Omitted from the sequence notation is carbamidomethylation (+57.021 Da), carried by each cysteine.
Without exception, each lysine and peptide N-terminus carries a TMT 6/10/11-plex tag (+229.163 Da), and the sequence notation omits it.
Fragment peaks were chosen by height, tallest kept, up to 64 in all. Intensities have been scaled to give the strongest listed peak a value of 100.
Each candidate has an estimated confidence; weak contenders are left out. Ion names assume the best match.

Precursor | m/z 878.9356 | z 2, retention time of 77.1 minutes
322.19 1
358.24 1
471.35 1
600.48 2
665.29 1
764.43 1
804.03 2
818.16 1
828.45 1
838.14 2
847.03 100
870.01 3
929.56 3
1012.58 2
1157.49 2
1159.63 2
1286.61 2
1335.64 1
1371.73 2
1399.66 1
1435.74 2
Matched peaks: precursor-H2O++ 870.01, b6+ 929.56, b8+ 1159.63, b10+ 1435.74, b7-H2O+ 1012.58, b1+ 358.24, y2+ 322.19, b2+ 471.35
Proposed sequence: QIESLETEM[Oxidation]EFR [90%]
Chemical formula: C72[13C]4H122N17[15N]O27S; Calculated mass: 1755.8552 Da; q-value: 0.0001; Precursor neutral mass: 1755.857 Da

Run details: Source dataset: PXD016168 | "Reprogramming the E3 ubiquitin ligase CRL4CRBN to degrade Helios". Sample organism: Homo sapiens. Sample details: run type: fraction series; strain: Jurkat; material: cells; health: T-cell acute lymphoblastic leukemia cell line; time: 4 hours; tmt channels: vehicle (DMSO) x3, ALV1 1 µM, ALV2 1 µM; fraction: 10. Proteolysis was carried out with trypsin. Spectra from Orbitrap Fusion Lumos, fragmentation method CID. Fragments were measured at unit resolution, so match them within 0.5 m/z.